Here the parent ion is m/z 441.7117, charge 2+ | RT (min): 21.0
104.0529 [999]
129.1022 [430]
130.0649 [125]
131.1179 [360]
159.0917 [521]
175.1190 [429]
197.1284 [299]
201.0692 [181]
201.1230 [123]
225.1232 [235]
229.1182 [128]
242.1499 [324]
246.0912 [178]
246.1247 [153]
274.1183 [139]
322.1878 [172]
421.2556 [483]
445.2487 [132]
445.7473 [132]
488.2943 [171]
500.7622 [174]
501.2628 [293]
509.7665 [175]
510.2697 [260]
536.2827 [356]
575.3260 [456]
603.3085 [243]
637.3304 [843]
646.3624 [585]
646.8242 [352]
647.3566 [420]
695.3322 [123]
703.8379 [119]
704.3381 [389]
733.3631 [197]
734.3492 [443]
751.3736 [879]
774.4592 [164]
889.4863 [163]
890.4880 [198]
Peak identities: 175.1190 is y1 +R, 322.1878 is y2 +F, 421.2556 is y3 +V, 536.2827 is y4 +D, 637.3304 is y5 +T, 751.3736 is y6 +N, 246.0912 is b2 +MN, 733.3631 is y6-H2O, 734.3492 is y6-NH3, 104.0529 is imm. M
Top hit: MNTDVFR
Estimated confidence: 0.99
Mods: none
Intensity explained: 40%
Bond coverage: 6 of 6
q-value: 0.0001
Taxon: Akkermansia muciniphila
Further peaks fit a co-eluting peptide: LQLDSWEDKASGQKR (4+, m/z 440.98): 242.1499 is b2, 488.2943 is y4, 575.3260 is y5, 646.3624 is y6, 774.4592 is y7, 889.4863 is y8

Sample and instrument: The sample was obtained from Akkermansia muciniphila ATCC BAA-835. Sample details: strain: MucT (ATCC BAA-835); material: cells; medium: basal medium; treatment: vehicle control; time: 21 h. Proteins were proteolysed with trypsin. The mass spectrometer used was Orbitrap Exploris 480, with HCD as the fragmentation method.